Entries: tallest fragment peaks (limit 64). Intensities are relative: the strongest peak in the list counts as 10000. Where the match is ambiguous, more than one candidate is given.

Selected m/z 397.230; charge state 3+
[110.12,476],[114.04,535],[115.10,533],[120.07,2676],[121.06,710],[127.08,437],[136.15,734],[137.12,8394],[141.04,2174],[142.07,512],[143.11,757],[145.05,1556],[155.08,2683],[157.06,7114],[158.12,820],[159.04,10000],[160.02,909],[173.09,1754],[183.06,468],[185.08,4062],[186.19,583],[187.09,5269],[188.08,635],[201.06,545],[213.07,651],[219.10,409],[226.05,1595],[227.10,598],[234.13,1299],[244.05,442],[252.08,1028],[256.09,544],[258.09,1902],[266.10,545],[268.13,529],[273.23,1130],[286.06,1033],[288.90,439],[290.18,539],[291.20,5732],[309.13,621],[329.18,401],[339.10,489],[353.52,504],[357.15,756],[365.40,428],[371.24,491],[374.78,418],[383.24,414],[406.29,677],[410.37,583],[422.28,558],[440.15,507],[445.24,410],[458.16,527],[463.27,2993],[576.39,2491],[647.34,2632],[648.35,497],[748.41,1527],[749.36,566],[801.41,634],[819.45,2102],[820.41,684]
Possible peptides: {"DAALATALGDK(+8.01)K(+8.01)": "confident, 99%"}
PTMs: a heavy SILAC label on K11 and a heavy SILAC label on K12
Intensity explained: 55%
Bonds covered: 10 of 11
Species: Homo sapiens
Peak assignments: 137.12 y1-H2O, 155.08 y1, 159.04 a2, 187.09 b2, 258.09 b3, 273.23 y2-H2O, 291.20 y2, 371.24 b4, 374.78 y7++, 406.29 y3, 410.37 y8++, 445.24 y4-H2O, 463.27 y4, 576.39 y5, 647.34 y6, 648.35 y6 isotope, 748.41 y7, 749.36 y7 isotope, 801.41 y8-H2O, 819.45 y8, 820.41 y8 isotope

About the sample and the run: Derived from Homo sapiens. Mass spectrometer: Orbitrap Fusion. Fragment tolerance: 0.5 m/z.